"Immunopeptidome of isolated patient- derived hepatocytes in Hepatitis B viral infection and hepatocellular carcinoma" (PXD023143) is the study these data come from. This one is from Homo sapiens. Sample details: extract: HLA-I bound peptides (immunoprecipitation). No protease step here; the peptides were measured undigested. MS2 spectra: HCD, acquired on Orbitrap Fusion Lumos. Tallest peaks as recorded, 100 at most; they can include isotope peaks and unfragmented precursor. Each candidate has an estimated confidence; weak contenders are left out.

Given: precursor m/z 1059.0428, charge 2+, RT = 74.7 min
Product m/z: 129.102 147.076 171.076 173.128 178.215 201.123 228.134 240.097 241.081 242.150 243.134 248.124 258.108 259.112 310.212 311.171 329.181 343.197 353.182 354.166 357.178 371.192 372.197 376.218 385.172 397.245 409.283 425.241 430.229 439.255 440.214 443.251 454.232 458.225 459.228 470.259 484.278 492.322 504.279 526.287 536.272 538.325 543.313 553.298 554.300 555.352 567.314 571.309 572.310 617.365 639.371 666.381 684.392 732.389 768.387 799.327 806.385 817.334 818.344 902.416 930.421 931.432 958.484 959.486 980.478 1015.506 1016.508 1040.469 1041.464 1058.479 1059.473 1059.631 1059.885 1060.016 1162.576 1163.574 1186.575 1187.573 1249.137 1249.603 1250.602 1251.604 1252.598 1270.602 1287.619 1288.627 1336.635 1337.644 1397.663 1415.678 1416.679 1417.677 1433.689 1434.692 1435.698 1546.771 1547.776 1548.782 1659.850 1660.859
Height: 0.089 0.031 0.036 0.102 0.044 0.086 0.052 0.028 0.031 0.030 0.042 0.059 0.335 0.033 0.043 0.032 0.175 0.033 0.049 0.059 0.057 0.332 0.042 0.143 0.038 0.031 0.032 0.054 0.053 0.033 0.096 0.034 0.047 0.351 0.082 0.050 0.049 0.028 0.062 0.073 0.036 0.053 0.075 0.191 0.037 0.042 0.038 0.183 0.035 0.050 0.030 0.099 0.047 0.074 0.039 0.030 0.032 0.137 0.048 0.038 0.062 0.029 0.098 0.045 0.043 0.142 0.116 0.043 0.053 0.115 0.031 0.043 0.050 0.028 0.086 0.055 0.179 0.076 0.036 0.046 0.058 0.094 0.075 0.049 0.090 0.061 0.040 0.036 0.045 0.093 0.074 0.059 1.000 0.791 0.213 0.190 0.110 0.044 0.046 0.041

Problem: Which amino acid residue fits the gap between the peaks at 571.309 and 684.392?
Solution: For a gap of 113.083, the match is leucine or isoleucine (L/I), with residue mass 113.084.

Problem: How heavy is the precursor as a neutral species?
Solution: 2116.071 Da, i.e. (m/z − 1.00728) × 2.

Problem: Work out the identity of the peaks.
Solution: 147.08: y1 +Q, 248.12: y2 +T, 376.22: y3 +K, 504.28: y4 +Q, 617.37: y5 +L, 732.39: y6 +D, 958.48: y8 +PE, 1015.51: y9 +G, 1162.58: y10 +F, 1249.60: y11 +S, 1336.64: y12 +S, 1433.69: y13 +P, 1546.77: y14 +L, 1659.85: y15 +L, 201.12: b2 +TV, 329.18: b3 +Q, 458.23: b4 +E, 571.31: b5 +L, 684.39: b6 +L, 1415.68: y13-H2O, 311.17: b3-H2O, 440.21: b4-H2O, 553.30: b5-H2O, 666.38: b6-H2O, 173.13: a2, 430.23: a4, 543.31: a5, 228.13: internal VQ, 240.10: internal QE-H2O, 242.15: internal LQ, 243.13: internal EL, 258.11: internal QE, 353.18: internal QEL-H2O, 357.18: internal VQE, 371.19: internal QEL, 470.26: internal VQEL, 484.28: internal QELL, 259.11: internal QE isotope, 372.20: internal QEL isotope, 459.23: b4 isotope, 554.30: b5-H2O isotope, 572.31: b5 isotope, 959.49: y8 isotope, 1016.51: y9 isotope, 1163.57: y10 isotope, 1250.60: y11 isotope, 1337.64: y12 isotope, 1416.68: y13-H2O isotope, 1417.68: y13-H2O 2nd isotope, 1434.69: y13 isotope, 1435.70: y13 2nd isotope, 1547.78: y14 isotope, 1548.78: y14 2nd isotope, 1660.86: y15 isotope

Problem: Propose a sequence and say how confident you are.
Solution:
- TVQELLPSSFGPEDLQKTQ 99%